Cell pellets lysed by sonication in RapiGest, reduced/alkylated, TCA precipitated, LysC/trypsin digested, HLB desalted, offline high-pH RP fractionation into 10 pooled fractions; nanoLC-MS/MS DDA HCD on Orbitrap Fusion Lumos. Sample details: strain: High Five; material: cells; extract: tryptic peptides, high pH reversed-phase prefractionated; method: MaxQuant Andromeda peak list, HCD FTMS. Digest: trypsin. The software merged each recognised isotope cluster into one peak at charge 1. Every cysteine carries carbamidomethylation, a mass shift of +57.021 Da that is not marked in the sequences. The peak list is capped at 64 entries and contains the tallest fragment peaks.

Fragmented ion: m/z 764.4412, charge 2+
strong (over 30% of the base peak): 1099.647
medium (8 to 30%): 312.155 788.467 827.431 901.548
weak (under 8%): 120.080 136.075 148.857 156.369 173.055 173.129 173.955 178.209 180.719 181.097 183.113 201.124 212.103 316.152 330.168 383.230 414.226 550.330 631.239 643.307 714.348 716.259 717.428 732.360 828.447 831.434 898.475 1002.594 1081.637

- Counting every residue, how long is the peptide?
  Residues: 14.

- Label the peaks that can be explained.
  717.428,y6
788.467,y7 +A
901.548,y8 +I
1002.594,y9 +T
1099.647,y10 +P
550.330,y10^2
201.124,b2 +LS
330.168,b3 +E
1081.637,y10-18
183.113,b2-18
312.155,b3-18
173.129,a2
316.152,internal SEV
383.230,internal PTIA

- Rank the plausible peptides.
  1. LSEVPTIASITQIR [99%]

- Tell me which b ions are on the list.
  b2 and b3.

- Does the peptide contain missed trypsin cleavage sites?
  No, none.

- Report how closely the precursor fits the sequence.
  Against the calculated m/z of 764.4407, the error is +0.7 ppm.